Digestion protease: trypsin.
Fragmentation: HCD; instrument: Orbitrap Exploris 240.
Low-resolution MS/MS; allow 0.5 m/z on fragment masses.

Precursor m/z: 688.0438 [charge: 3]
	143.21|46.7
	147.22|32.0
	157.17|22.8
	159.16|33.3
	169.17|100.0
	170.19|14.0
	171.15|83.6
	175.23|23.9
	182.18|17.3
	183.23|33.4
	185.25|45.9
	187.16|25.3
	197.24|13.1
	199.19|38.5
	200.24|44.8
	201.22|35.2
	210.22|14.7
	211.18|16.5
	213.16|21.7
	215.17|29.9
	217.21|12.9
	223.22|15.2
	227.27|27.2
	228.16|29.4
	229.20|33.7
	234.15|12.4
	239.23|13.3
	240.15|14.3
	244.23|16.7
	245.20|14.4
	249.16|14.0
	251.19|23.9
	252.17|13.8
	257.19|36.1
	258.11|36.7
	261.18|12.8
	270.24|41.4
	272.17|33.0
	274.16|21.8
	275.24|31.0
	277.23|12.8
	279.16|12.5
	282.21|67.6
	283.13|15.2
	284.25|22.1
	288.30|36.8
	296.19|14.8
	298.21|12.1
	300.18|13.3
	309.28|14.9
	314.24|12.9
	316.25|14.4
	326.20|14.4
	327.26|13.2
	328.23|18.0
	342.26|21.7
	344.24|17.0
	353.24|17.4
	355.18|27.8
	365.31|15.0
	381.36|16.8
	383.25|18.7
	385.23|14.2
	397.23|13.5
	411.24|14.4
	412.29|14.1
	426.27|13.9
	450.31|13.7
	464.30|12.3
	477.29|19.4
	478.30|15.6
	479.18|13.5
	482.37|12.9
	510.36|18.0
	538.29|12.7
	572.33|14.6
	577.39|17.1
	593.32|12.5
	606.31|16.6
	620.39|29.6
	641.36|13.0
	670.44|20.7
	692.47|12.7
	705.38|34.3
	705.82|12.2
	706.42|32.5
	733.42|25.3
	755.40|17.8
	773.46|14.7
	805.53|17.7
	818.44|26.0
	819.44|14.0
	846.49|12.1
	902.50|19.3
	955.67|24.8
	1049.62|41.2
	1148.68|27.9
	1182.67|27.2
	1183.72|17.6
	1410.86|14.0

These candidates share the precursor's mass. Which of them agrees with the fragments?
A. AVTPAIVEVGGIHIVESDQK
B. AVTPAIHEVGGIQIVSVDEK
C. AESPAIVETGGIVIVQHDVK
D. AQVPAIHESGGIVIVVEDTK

The answer is AVTPAIVEVGGIHIVESDQK, option A.

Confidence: firm
Peak identities: 171.15 = b2; 143.21 = a2; 185.25 = b4²⁺; 257.19 = y2-H2O; 705.38 = y6; 272.17 = b3; 147.22 = y1; 275.24 = y2; 1182.67 = y11; 818.44 = y7; 670.44 = b14-H2O²⁺; 477.29 = y4; 755.40 = y14²⁺; 1183.72 = y11 M+1; 353.24 = y6²⁺; 244.23 = a3; 606.31 = y5; 1410.86 = y13; 819.44 = y7 M+1; 239.23 = y4²⁺; 641.36 = y12²⁺; 705.82 = y13²⁺